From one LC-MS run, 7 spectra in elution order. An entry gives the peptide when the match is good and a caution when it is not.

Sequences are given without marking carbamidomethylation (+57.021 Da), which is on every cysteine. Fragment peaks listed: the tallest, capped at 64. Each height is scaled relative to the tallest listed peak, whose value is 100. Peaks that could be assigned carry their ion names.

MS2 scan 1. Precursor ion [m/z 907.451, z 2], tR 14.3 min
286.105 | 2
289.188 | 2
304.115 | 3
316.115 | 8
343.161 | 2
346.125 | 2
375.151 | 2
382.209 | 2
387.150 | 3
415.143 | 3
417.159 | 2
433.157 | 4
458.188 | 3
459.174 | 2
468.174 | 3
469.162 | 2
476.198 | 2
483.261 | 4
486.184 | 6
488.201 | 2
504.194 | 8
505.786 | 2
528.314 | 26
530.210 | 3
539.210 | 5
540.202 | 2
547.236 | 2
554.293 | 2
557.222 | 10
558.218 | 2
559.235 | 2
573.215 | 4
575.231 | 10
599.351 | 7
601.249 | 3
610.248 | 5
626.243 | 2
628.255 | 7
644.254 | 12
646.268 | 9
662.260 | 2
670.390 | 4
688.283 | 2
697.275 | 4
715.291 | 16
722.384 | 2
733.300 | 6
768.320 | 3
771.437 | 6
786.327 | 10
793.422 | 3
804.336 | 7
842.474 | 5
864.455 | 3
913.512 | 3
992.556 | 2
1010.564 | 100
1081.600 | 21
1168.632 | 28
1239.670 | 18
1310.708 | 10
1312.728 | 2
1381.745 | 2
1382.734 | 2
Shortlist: unknown

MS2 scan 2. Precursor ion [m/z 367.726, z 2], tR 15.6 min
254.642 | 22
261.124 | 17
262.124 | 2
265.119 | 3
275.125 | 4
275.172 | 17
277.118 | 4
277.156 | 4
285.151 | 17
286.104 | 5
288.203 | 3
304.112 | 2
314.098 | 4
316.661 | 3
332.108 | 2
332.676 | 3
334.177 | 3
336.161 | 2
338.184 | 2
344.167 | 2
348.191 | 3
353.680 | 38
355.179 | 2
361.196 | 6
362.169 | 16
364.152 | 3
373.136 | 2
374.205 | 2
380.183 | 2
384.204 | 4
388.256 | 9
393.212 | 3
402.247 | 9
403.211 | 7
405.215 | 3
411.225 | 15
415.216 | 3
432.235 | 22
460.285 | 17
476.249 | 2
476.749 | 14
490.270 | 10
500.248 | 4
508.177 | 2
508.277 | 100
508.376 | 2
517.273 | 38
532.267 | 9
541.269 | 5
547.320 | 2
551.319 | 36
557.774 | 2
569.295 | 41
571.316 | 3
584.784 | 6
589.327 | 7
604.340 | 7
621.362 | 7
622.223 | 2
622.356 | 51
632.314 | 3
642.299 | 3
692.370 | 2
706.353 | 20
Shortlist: unidentified

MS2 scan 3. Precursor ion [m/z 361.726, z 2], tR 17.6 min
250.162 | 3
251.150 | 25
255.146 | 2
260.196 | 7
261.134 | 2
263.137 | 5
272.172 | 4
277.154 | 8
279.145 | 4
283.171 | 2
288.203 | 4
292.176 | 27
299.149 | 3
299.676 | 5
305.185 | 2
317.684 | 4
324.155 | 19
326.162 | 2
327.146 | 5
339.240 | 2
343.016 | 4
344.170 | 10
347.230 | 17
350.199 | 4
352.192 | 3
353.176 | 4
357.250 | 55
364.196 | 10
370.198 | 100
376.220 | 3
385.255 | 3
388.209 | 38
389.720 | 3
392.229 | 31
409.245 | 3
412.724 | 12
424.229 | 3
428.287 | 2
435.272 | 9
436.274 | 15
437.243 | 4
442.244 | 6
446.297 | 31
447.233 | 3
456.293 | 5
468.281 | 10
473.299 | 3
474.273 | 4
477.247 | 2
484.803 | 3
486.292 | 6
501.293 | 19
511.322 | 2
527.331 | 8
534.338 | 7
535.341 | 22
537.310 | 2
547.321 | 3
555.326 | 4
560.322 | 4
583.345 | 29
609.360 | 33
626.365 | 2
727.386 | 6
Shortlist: unassigned
Part of the spectrum fits: HIHLPEPIK [z=3] - b2 251.150, y2 260.196, y3 357.250, b3 388.209, y4 486.292, b4 501.293, y5 583.345, b6 727.386

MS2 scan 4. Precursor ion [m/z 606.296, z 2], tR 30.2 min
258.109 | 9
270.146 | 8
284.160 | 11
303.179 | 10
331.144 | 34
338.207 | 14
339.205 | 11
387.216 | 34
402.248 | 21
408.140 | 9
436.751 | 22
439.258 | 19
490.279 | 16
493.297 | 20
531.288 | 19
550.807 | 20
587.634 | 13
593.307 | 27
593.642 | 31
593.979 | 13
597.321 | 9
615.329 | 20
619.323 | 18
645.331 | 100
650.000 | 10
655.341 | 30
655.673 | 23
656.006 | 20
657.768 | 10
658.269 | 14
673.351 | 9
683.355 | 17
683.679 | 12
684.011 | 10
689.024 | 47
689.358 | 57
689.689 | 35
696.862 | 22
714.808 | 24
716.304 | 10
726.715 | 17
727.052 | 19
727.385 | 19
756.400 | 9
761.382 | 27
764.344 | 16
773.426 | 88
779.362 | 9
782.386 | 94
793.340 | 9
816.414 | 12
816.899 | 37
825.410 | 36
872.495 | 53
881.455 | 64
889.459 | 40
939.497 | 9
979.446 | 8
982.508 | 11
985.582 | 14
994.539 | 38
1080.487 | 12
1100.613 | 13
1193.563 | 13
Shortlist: unassigned
Part of the spectrum fits: ELLTSVKQEYEDIVKNEVQR [z=4] - y2 303.179, y3 402.248, y4 531.288, y5 645.331, y6 773.426, y7 872.495, y8 985.582, y9 1100.613

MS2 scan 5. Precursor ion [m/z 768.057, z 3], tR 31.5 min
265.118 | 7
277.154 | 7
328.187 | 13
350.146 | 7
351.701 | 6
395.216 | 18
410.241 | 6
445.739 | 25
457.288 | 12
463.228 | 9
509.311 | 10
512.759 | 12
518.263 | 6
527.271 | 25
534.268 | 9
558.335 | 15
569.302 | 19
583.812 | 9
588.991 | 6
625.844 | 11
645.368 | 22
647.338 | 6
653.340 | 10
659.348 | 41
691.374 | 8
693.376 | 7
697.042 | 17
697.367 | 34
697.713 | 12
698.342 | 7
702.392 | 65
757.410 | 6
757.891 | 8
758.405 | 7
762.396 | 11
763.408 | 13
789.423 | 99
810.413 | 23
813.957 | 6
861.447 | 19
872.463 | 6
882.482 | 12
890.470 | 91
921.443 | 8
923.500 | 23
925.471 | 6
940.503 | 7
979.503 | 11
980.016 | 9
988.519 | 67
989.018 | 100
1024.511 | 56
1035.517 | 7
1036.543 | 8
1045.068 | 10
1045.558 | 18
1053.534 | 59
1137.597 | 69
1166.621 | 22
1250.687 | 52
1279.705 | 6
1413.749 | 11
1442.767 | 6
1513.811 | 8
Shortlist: none found
Part of the spectrum fits: DVLPDHLAYILYTSGSTGRPK [z=3] - b3 328.187, y4 457.288, y5 558.335, y6 645.368, y7 702.392, y8 789.423, b8 861.447, y9 890.470, b9 1024.511, y10 1053.534, b10 1137.597, y11 1166.621, y12 1279.705, b12 1413.749, y13 1442.767

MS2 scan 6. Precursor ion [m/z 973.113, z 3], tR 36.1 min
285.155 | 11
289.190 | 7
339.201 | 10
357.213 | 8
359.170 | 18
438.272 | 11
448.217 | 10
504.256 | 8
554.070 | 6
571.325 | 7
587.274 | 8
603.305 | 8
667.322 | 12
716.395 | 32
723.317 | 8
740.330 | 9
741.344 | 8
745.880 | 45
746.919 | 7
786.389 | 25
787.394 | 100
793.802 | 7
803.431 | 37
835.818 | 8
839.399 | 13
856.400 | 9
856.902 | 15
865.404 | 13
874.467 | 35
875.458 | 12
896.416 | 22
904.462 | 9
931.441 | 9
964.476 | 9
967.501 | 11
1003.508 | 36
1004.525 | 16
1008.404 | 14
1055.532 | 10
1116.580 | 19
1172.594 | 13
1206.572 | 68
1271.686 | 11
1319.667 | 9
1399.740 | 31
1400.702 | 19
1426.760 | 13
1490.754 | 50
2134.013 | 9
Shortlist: unknown

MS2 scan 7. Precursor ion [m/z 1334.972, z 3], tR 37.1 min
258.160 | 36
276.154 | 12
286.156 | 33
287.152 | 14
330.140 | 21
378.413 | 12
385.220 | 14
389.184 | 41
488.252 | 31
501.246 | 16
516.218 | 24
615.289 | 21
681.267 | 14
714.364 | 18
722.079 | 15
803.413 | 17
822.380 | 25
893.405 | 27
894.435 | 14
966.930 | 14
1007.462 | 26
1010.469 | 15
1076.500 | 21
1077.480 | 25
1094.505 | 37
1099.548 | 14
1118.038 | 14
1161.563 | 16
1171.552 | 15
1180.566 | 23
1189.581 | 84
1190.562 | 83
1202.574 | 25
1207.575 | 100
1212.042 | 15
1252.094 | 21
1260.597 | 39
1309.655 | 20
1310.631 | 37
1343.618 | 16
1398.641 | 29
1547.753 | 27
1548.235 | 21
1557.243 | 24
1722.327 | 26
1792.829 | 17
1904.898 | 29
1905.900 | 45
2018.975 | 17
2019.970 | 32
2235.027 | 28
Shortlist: unidentified

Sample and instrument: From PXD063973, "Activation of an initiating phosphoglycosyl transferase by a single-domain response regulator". The sample derives from Myxococcus xanthus DK 1622. The peptides come from proteins digested with trypsin. The fragmentation method was HCD, and the measurements were made on Orbitrap Exploris 480.